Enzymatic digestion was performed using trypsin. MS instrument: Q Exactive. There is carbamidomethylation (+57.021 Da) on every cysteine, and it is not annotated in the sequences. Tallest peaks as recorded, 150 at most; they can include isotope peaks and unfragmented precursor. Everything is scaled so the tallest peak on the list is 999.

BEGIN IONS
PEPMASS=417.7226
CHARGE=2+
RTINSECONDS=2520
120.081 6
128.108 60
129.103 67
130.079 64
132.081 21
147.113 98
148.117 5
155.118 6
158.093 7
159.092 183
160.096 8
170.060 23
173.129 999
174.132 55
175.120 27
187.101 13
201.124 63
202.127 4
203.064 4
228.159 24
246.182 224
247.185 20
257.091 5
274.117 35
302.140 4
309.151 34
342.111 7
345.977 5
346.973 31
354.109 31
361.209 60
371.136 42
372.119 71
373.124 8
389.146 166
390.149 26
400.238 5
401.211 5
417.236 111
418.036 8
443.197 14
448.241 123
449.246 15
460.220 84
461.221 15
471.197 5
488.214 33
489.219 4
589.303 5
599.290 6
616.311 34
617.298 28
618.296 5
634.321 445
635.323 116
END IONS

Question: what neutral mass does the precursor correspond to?
Take the m/z, subtract 1.00728, multiply what remains by 2, and you get 833.431 Da.

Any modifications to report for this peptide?
None to report.

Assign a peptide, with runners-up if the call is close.
SIWSDVK
Match confidence: secure
Other possibilities: none

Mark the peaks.
129.103 → y1-H2O
147.113 → y1
148.117 → y1 13C
159.092 → imm. W
160.096 → imm. W 13C
173.129 → a2
174.132 → a2 13C
201.124 → b2
202.127 → b2 13C
246.182 → y2
247.185 → y2 13C
274.117 → internal WS
309.151 → y5-NH3 2+
361.209 → y3
371.136 → internal WSD-H2O
389.146 → internal WSD
390.149 → internal WSD 13C
448.241 → y4
449.246 → y4 13C
488.214 → internal WSDV
489.219 → internal WSDV 13C
616.311 → y5-H2O
617.298 → y5-NH3
618.296 → y5-NH3 13C
634.321 → y5
635.323 → y5 13C

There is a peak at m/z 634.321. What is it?
The m/z 634.321 peak is y5, meaning the last 5 residues (WSDVK), charge 1+.

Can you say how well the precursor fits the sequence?
The calculated m/z comes out at 417.7214, for an error of +2.8 ppm.

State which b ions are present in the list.
b2.

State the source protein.
Cytochrome c1 (BruAb1_1530, Q57BX6), residues 288 to 294.